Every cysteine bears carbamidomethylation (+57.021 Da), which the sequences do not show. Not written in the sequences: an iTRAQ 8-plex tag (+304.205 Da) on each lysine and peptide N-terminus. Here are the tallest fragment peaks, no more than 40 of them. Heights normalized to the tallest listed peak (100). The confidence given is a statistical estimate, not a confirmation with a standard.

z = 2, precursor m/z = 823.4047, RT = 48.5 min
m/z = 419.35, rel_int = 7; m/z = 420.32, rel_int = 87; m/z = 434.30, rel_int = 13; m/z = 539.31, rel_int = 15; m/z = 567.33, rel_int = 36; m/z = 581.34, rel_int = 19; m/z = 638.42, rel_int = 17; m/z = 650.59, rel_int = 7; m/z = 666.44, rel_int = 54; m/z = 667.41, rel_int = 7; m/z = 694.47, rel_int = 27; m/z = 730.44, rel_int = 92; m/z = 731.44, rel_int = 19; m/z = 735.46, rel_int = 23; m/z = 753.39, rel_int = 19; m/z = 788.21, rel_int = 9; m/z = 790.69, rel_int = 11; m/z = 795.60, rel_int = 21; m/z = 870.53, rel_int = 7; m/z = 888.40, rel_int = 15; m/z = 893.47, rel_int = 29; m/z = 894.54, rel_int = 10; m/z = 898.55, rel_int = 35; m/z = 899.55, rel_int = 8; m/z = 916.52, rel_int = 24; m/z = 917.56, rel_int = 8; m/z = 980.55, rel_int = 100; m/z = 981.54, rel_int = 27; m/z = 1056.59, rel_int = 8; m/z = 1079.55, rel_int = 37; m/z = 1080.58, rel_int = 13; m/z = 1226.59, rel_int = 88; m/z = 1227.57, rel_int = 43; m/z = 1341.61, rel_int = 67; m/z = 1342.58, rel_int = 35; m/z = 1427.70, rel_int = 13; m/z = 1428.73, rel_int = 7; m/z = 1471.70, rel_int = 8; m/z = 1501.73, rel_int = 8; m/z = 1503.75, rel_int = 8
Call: DFVSYPSAGNER
Conf.: secure, 99%
Molecular formula: C65[13C]7H108N19[15N]O24 | Monoisotopic mass: 1644.8051 Da | Error: -6.2 ppm | Explained intensity: 74% | Backbone bonds with an ion: 6 of 11 | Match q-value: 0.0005 | Source protein: Tubby-related protein 4 (Tulp4, D3ZFM2) | Position in protein: 428-439 | Residues whose order the peaks leave open: P6-E11
Fragment ions:
m/z = 419.35, rel_int = 7, assignment = n/a; m/z = 420.32, rel_int = 87, assignment = b1; m/z = 434.30, rel_int = 13, assignment = n/a; m/z = 539.31, rel_int = 15, assignment = a2; m/z = 567.33, rel_int = 36, assignment = b2; m/z = 581.34, rel_int = 19, assignment = n/a; m/z = 638.42, rel_int = 17, assignment = a3; m/z = 650.59, rel_int = 7, assignment = n/a; m/z = 666.44, rel_int = 54, assignment = b3; m/z = 667.41, rel_int = 7, assignment = b3 isotope; m/z = 694.47, rel_int = 27, assignment = n/a; m/z = 730.44, rel_int = 92, assignment = y7; m/z = 731.44, rel_int = 19, assignment = y7 isotope; m/z = 735.46, rel_int = 23, assignment = b4-H2O; m/z = 753.39, rel_int = 19, assignment = b4; m/z = 788.21, rel_int = 9, assignment = n/a; m/z = 790.69, rel_int = 11, assignment = n/a; m/z = 795.60, rel_int = 21, assignment = n/a; m/z = 870.53, rel_int = 7, assignment = n/a; m/z = 888.40, rel_int = 15, assignment = n/a; m/z = 893.47, rel_int = 29, assignment = y8; m/z = 894.54, rel_int = 10, assignment = y8 isotope; m/z = 898.55, rel_int = 35, assignment = b5-H2O; m/z = 899.55, rel_int = 8, assignment = b5-H2O isotope; m/z = 916.52, rel_int = 24, assignment = b5; m/z = 917.56, rel_int = 8, assignment = b5 isotope; m/z = 980.55, rel_int = 100, assignment = y9; m/z = 981.54, rel_int = 27, assignment = y9 isotope; m/z = 1056.59, rel_int = 8, assignment = n/a; m/z = 1079.55, rel_int = 37, assignment = y10; m/z = 1080.58, rel_int = 13, assignment = y10 isotope; m/z = 1226.59, rel_int = 88, assignment = y11; m/z = 1227.57, rel_int = 43, assignment = y11 isotope; m/z = 1341.61, rel_int = 67, assignment = n/a; m/z = 1342.58, rel_int = 35, assignment = n/a; m/z = 1427.70, rel_int = 13, assignment = n/a; m/z = 1428.73, rel_int = 7, assignment = n/a; m/z = 1471.70, rel_int = 8, assignment = b11; m/z = 1501.73, rel_int = 8, assignment = n/a; m/z = 1503.75, rel_int = 8, assignment = n/a

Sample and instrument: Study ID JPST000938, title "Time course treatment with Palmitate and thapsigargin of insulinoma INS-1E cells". Source organism: Rattus rattus. The sample: material: INS-1E insulinoma cells; strain: INS-1E. Proteolytic enzyme: trypsin. Spectra were acquired by CID fragmentation; the instrument was LTQ Orbitrap Velos. Low-resolution MS/MS; allow 0.5 m/z on fragment masses.